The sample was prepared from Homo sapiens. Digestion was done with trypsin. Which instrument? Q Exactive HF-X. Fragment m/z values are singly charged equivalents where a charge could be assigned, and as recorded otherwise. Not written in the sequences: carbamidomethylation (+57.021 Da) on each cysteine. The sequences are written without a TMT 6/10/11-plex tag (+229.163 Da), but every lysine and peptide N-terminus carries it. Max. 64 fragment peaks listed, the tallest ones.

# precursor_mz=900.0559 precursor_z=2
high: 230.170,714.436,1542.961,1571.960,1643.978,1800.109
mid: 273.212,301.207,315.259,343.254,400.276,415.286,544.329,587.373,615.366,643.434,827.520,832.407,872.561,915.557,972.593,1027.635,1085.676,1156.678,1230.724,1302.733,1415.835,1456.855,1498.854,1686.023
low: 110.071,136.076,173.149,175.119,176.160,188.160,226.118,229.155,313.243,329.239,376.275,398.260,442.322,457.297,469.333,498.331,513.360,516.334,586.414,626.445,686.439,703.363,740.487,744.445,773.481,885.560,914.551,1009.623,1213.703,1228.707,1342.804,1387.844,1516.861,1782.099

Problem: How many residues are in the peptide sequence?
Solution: 14 amino acid residues.

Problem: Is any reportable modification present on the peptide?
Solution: Negative.

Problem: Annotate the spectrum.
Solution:
| m/z | ion |
|---|---|
| 229.155 | y2 |
| 230.170 | intact tag |
| 315.259 | a1 |
| 343.254 | b1 |
| 400.276 | b2 |
| 457.297 | b3 |
| 516.334 | a4 |
| 544.329 | b4 |
| 586.414 | y3 |
| 587.373 | a5 |
| 615.366 | b5 |
| 643.434 | y4 |
| 686.439 | a6 |
| 714.436 | b6 |
| 827.520 | b7 |
| 885.560 | y6 |
| 914.551 | b8 |
| 972.593 | y7 |
| 1009.623 | b9-H2O |
| 1027.635 | b9 |
| 1085.676 | y8 |
| 1156.678 | b10 |
| 1213.703 | b11 |
| 1342.804 | y11 |
| 1456.855 | y13 |

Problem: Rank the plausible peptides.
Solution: LGGSAVISLEGKPL (0.99)

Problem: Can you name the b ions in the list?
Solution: b1, b2, b3, b4, b5, b6, b7, b8, b9, b10 and b11.